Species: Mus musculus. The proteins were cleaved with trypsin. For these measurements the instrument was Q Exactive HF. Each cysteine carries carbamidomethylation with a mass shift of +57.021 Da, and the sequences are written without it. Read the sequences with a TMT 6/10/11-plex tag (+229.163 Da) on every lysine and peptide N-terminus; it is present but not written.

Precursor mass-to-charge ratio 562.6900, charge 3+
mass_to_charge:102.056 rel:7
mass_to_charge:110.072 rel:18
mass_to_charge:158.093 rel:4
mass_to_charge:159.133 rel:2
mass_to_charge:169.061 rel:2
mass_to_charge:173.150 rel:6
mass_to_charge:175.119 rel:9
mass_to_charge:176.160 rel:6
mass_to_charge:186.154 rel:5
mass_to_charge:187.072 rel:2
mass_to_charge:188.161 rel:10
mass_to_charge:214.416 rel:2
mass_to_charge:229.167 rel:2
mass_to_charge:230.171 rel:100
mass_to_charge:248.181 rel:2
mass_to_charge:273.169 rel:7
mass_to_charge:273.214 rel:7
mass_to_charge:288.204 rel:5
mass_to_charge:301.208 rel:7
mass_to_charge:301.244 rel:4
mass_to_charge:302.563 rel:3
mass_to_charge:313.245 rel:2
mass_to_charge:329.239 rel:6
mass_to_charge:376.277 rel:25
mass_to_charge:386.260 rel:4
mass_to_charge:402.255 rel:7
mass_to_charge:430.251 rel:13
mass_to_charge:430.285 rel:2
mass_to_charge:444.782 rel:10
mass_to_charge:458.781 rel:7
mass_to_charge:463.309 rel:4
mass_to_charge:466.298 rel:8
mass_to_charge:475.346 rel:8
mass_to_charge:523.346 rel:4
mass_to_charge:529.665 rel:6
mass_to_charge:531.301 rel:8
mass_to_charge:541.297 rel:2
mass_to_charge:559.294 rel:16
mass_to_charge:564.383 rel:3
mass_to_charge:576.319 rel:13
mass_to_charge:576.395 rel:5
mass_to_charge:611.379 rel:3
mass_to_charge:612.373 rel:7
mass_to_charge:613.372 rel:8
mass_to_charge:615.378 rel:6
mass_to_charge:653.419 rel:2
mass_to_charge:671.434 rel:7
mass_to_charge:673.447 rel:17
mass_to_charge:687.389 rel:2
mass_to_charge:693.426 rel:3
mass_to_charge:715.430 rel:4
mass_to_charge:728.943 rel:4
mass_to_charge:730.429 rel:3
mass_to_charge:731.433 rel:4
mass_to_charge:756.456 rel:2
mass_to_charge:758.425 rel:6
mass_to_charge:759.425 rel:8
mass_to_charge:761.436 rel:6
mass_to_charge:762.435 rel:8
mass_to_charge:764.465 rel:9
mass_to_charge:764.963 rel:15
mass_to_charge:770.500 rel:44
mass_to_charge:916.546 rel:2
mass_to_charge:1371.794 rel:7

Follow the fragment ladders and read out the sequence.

The neutral mass is 1685.048 Da for the 3+ precursor at m/z 562.6900.

y ladder (C-terminus first), start = water + proton (19.018):
y2 475.346: +456.328 = possibly K(+229.16) + V (order not shown)
y3 576.395: +101.049 = T
y4 673.447: +97.052 = P
y5 770.500: +97.053 = P
Subtracting the last y ion from MH+: 915.56 = unidentified residues

b series, read from the N-terminus, starting from a proton (1.007):
b1 301.208: +300.201 = A with the terminal +229.16
b2 430.251: +129.043 = E
b3 559.294: +129.043 = E
b4 916.546: +357.252 = K(+229.16)

These steps get as far as AEEKPPT[gap 456.328], leaving the gaps open.

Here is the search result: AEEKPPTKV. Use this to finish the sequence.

456.328: K[+229.1629]V, 456.326 by calculation
The peptide's calculated mass is 1685.033 Da.

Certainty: very high, 99%
Matched peaks: immonium E (102.056) | whole tag (230.171) | a1 (273.214) | b1 (301.208) | a2 (402.255) | b2 (430.251) | b4^2+ (458.781) | y2 (475.346) | a3 (531.301) | b3 (559.294) | y6^2+ (564.383) | y3 (576.395) | int. KPPT (653.419) | y4 (673.447) | y8^2+ (693.426) | y5 (770.500) | b4 (916.546)